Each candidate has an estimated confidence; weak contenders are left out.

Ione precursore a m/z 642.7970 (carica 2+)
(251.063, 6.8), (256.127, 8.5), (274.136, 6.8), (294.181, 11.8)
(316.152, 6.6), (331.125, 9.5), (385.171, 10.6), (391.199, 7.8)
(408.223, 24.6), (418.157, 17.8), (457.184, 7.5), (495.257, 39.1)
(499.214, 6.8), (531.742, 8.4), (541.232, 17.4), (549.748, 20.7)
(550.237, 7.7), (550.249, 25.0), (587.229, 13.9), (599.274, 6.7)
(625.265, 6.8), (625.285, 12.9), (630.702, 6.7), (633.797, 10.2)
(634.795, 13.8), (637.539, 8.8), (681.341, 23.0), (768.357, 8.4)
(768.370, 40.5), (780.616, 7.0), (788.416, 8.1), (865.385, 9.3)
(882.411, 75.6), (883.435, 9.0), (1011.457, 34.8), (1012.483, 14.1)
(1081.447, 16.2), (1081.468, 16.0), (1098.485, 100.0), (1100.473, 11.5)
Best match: SVSENSWSNFK
Confidence: near certain
Mods: none | Formula: C56H81N15O20 | Monoisotopic mass: 1283.5782 Da | Precursor mass error: +0.9 ppm | From protein: Seminal vesicle secretory protein 5 (Svs5, P30933) | Species: Mus musculus | Observed mass: 1283.579 Da
Fragment ions: 294.18 -> y(2) +FK, 408.22 -> y(3) +N, 495.26 -> y(4) +S, 681.34 -> y(5) +W, 768.37 -> y(6) +S, 882.41 -> y(7) +N, 1011.46 -> y(8) +E, 1098.49 -> y(9) +S, 549.75 -> y(9)^2, 599.27 -> y(10)^2 +V, 274.14 -> b(3) +SVS, 391.20 -> y(3)-17, 865.39 -> y(7)-17, 1081.47 -> y(9)-17, 541.23 -> y(9)-17^2, 256.13 -> b(3)-18, 385.17 -> b(4)-18, 499.21 -> b(5)-18, 587.23 -> b(6)-17, 633.80 -> prec-18^2, 316.15 -> VSE internal, 331.13 -> SEN internal, 418.16 -> SENS internal, 550.25 -> y(9)^2 M+1

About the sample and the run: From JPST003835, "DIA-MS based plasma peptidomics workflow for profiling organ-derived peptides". The biological source of the sample is Mus musculus. Conditions of this sample: material: muscle; extract: endogenous peptide extract. These are peptides measured without any protease digest. Instrument used: timsTOF HT.